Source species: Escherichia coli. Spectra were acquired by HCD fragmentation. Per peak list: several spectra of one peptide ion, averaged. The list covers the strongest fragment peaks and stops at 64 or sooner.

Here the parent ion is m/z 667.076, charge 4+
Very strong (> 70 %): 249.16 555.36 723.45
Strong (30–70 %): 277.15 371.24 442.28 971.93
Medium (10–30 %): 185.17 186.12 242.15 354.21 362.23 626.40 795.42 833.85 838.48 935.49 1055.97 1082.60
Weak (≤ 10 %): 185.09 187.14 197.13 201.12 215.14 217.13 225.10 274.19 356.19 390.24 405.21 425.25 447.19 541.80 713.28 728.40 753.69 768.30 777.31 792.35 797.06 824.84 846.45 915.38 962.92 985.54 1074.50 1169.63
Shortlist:
  IYIQNVDHC[+57.0215]N[+0.9840]THSPFDPAIAPVR (weak, 55%)
  IYIQN[+0.9840]VDHC[+57.0215]NTHSPFDPAIAPVR (weak, 45%)
These differ only in where the modification sits.
Species: Escherichia coli
What each peak is (top candidate): y(2) (274.19), y(3) (371.24), y(3)++ (186.12), y(4) (442.28), y(5) (555.36), y(6) (626.40), y(7) (723.45), y(7)++ (362.23), y(8) (838.48), y(9) (985.54), y(10) (1082.60), y(10)++ (541.80), y(11) (1169.63), y(19)++ (1074.50), y(21)+++ (797.06), b(2) (277.15), b(3) (390.24), b(13)++ (792.35), b(16)++ (971.93), b(18)++ (1055.97), y(3)-NH3 (354.21), y(4)-NH3 (425.25), b(16)-H2O++ (962.92), a(2) (249.16), internal SP (185.09), internal PV (197.13), internal HS (225.10), internal IQ (242.15), internal IQN (356.19), internal YIQ (405.21), internal SPFD (447.19)